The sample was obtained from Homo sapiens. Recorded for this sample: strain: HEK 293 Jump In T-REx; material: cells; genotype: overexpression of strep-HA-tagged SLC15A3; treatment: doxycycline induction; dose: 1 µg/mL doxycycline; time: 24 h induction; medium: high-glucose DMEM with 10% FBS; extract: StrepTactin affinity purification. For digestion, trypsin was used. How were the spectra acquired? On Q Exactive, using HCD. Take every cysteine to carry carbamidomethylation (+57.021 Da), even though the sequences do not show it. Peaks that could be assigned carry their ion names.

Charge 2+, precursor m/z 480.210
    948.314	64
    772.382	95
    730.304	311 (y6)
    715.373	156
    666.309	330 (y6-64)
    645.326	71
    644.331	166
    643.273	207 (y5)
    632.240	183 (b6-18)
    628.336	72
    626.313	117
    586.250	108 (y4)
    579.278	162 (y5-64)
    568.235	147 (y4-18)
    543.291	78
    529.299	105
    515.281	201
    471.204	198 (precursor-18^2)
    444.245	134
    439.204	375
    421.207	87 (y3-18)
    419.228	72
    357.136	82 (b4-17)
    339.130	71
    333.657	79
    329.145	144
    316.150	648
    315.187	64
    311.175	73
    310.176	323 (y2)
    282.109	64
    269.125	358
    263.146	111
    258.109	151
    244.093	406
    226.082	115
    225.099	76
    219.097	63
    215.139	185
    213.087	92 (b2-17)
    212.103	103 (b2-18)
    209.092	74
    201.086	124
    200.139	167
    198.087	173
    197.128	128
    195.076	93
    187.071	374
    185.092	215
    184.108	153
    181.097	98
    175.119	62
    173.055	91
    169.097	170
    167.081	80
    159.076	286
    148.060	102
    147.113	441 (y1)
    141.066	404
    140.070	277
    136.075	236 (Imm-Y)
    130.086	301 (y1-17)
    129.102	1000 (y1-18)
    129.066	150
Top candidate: QTSGM[+15.9949]EYK
Chance of being right: 99%
Runners-up: nothing close
PTMs: oxidation on M5; Calculated monoisotopic mass: 958.4066 Da; From protein: Calnexin (CANX, P27824); Species: Homo sapiens